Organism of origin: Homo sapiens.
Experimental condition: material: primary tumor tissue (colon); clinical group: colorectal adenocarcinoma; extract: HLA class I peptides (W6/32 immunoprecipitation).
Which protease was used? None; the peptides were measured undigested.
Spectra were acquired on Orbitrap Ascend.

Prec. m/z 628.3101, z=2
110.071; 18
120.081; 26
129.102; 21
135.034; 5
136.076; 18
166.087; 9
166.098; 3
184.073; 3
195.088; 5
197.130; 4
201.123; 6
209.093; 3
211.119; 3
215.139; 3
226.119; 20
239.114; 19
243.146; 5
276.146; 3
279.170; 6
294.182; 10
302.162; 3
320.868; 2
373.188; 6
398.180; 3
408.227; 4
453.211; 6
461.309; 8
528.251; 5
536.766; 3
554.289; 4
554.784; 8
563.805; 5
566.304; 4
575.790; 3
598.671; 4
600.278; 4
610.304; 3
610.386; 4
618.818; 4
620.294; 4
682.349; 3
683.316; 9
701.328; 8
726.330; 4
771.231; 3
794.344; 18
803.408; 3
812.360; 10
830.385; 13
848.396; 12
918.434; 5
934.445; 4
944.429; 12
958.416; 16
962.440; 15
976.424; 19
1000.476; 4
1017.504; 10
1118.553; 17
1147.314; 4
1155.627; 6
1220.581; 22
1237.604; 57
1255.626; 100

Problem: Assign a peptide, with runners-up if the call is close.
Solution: HTVDFTFNKF (prob. 0.99)

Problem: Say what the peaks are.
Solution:
110.071 → immonium H
120.081 → immonium F
166.087 → y1
211.119 → a2
239.114 → b2
294.182 → y2
408.227 → y3
453.211 → b4
536.766 → b9-18^2
600.278 → b5
683.316 → b6-18
701.328 → b6
803.408 → y6
830.385 → b7-18
848.396 → b7
918.434 → y7
934.445 → a8
944.429 → b8-18
962.440 → b8
1000.476 → y8-17
1017.504 → y8
1118.553 → y9

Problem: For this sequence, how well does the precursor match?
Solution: The deviation from the calculated m/z of 628.3089 is +1.8 ppm.

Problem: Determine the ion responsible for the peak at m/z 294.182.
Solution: The peak at m/z 294.182 is y2: the last 2 residues (KF), charge 1+.